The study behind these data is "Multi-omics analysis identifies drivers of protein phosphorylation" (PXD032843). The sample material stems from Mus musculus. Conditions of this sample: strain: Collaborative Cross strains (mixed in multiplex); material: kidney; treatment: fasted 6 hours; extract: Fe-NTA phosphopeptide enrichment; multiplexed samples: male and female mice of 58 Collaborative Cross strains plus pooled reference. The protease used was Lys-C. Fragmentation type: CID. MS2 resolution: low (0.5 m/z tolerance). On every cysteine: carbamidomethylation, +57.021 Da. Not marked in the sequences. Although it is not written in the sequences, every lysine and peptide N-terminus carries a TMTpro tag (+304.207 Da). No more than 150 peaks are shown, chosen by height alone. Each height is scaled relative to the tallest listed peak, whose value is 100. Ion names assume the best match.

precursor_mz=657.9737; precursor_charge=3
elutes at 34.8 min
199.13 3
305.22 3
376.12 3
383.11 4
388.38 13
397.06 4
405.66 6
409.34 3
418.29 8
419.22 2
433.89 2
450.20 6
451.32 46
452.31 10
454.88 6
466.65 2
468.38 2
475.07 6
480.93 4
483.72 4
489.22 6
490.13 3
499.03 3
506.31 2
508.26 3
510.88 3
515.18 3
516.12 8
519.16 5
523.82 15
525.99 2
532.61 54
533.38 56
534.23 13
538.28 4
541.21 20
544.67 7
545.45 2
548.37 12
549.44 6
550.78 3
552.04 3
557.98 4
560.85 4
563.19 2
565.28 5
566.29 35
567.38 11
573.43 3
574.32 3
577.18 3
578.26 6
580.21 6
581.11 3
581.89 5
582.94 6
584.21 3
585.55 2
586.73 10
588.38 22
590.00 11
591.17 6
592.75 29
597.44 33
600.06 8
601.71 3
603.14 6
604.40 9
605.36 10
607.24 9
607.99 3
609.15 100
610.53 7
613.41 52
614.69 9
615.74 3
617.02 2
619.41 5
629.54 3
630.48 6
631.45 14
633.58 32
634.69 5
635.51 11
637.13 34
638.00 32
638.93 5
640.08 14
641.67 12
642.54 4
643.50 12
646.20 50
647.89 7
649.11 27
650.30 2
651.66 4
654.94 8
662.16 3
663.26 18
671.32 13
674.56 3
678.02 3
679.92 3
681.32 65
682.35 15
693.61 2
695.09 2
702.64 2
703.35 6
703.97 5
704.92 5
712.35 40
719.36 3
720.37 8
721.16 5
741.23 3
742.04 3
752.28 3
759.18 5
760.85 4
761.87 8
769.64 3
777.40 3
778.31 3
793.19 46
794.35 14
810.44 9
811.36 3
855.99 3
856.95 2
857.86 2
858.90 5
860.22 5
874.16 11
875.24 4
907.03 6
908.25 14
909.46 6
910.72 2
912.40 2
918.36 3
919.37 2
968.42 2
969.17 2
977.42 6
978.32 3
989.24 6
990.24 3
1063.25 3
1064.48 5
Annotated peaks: y3 (681.32) | y6^2 (532.61) | b8^2 (646.20) | y1 (451.32) | b10-H3PO4^2 (712.35) | y2 (566.29) | b8-H2O^2 (637.13) | b8-H3PO4^2 (597.44) | y7-H3PO4^2 (541.21) | y6-H2O^2 (523.82) | y3 iso1 (682.35) | b5 (908.25) | y2-H2O (548.37) | y2 iso1 (567.38) | y7^2 (590.00) | y1 iso1 (452.31) | y4 (810.44) | b1 (418.29) | y4 iso1 (811.36) | b1 iso1 (419.22)
Top candidate: LDPYDS(+79.97)SEDDK
Reliability: likely
Not ruled out: LDPYDSS(+79.97)EDDK, long shot
The fragments leave the site open.
From protein: Septin-4 (Septin4, P28661) | Protein's organism: Mus musculus